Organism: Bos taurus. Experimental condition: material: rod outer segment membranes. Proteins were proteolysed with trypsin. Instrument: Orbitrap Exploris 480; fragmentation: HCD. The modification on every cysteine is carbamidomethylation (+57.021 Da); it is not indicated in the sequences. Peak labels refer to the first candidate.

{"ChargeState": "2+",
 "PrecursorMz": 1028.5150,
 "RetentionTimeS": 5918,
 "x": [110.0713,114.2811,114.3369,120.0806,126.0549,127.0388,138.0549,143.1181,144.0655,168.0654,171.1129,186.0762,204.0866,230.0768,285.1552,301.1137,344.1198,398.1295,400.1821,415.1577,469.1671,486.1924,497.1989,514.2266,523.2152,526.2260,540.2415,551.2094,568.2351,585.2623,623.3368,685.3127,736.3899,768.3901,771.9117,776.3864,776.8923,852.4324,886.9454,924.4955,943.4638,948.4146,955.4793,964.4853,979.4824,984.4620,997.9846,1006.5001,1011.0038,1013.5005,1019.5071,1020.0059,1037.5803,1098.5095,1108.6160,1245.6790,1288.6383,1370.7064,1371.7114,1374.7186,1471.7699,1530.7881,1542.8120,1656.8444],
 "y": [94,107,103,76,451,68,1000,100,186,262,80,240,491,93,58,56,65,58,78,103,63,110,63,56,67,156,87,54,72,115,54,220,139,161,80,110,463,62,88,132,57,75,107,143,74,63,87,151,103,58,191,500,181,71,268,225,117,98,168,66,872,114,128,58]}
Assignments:
768.3901 → y7
924.4955 → y8 +R
1037.5803 → y9 +L
1108.6160 → y10 +A
1245.6790 → y11 +H
623.3368 → y11++
1374.7186 → y12 +E
1471.7699 → y13 +P
736.3899 → y13++
1542.8120 → y14 +A
771.9117 → y14++
1656.8444 → y15 +N
943.4638 → y17++ +ND
171.1129 → b2 +VA
285.1552 → b3 +N
400.1821 → b4 +D
514.2266 → b5 +N
585.2623 → b6 +A
948.4146 → b9 +PEH
1288.6383 → b12 +ALR
497.1989 → b5-NH3
568.2351 → b6-NH3
886.9454 → b17-NH3++
143.1181 → a2
1019.5071 → precursor-H2O++
1020.0059 → precursor-NH3++
230.0768 → internal ND
301.1137 → internal AND
344.1198 → internal NDN
415.1577 → internal ANDN
110.0713 → imm. H
120.0806 → imm. F
Best candidate: VANDNAPEHALRPGFLSTF
Certainty: 99%
Could also be: n/a
Formula: C92H138N26O28; Calculated mass: 2055.0174 Da; Error: -0.9 ppm; Explained intensity: 45%; Cleavages seen: 11 of 18; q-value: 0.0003; Source protein: Ragulator complex protein LAMTOR3 (LAMTOR3, Q17QQ1); Position in protein: 35-53; Taxon: Bos taurus; Peptide ends: one end was not made by the enzyme